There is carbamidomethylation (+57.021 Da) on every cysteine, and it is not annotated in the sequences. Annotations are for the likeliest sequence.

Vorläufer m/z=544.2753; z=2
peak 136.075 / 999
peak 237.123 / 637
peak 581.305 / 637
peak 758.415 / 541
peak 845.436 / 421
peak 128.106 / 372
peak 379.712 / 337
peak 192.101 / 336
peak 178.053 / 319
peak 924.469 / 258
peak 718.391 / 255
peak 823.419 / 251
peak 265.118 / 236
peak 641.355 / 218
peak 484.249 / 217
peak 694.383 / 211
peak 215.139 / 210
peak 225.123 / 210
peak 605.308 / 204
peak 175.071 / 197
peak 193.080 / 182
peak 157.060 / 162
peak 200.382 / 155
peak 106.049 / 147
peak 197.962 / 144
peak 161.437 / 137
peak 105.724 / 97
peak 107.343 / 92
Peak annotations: y_1 +S = 106.049; y_5 = 484.249; y_6 +P = 581.305; y_7 +L = 694.383; y_8 +E = 823.419; y_9 +T = 924.469; b_2 +YT = 265.118; a_2 = 237.123; imm Y = 136.075
Call: YTELPHGAIS - 99%
PTMs: none; Elemental formula: C49H74N12O16; Theoretical neutral mass: 1086.5346 Da; Precursor mass error: +1.4 ppm; Bonds covered: 6 of 9; Protein match: dCTP pyrophosphatase 1 (DCTPP1, Q9H773); Organism: Homo sapiens; Cleavage: one end was not made by the enzyme

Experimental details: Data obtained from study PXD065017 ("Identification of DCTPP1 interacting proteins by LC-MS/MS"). Species sampled: Homo sapiens. Sample conditions: strain: HTR-8/SVneo; material: cell lysate; treatment: anti-HA immunoprecipitation; extract: anti-HA immunoprecipitate, in-gel tryptic digest. Protein cleavage by trypsin. The data come from Orbitrap Eclipse. Note that fragments of known charge are reported as if singly charged.